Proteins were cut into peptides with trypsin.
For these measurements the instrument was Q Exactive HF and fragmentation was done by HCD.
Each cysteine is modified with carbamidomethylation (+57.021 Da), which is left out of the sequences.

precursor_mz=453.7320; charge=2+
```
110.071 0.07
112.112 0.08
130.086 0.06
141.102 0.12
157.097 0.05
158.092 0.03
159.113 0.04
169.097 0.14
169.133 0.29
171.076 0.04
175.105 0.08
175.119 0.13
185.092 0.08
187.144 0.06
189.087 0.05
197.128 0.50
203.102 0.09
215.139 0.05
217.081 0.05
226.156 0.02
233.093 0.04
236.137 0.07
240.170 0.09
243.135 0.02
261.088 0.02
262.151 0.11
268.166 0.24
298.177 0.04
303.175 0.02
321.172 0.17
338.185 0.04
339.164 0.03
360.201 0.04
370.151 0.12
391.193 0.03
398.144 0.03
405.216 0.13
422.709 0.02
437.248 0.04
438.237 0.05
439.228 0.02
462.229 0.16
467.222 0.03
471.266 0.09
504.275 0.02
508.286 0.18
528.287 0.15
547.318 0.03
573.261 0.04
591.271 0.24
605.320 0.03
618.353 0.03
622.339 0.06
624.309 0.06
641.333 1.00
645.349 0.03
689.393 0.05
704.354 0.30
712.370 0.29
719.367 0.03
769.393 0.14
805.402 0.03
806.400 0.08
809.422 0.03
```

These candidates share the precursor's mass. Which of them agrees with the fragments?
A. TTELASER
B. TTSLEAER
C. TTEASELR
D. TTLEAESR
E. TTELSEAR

D: TTLEAESR.

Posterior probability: 0.99
What each peak is:
m/z 175.119: y_1
m/z 262.151: y_2
m/z 391.193: y_3
m/z 462.229: y_4
m/z 591.271: y_5
m/z 704.354: y_6
m/z 805.402: y_7
m/z 203.102: b_2
m/z 158.092: y_1-17
m/z 573.261: y_5-18
m/z 185.092: b_2-18
m/z 298.177: b_3-18
m/z 175.105: a_2